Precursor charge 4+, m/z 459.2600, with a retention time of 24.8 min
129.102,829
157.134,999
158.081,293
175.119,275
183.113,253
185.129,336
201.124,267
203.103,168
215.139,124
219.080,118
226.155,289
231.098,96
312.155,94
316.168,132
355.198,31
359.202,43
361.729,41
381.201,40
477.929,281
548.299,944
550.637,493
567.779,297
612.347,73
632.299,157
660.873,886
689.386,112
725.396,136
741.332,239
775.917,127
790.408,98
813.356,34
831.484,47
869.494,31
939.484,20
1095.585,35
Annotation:
a2: 157.134
y9++: 548.299
y11++: 660.873
y14+++: 550.637
b2: 185.129
internal-PK: 226.155
y1: 175.119
internal-VT: 201.124
internal-VT-H2O: 183.113
internal-TE-CO: 203.103
y12++: 725.396
y13++: 775.917
internal-TE: 231.098
y10++: 612.347
y3: 359.202
y9: 1095.585
y7: 869.494
internal-EPK: 355.198
Sequences that fit:
- AIVTEPKPEKPERPSR: 0.99
Modified residues: none
Chemical formula: C80H136N24O25
Monoisotopic mass: 1833.0108 Da
Mass error: +0.0 ppm
Matched intensity: 65%
Residues whose order the peaks leave open: A1-I2, P8-E9, K10-R13, P14-S15

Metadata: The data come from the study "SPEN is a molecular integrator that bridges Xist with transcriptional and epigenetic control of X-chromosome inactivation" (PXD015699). The sample under study is from Mus musculus. Experimental condition: material: nuclear extract; extract: GFP-trap immunoprecipitate. Cleavage enzyme: trypsin. The spectra come from Q Exactive HF-X, and fragmentation was by HCD.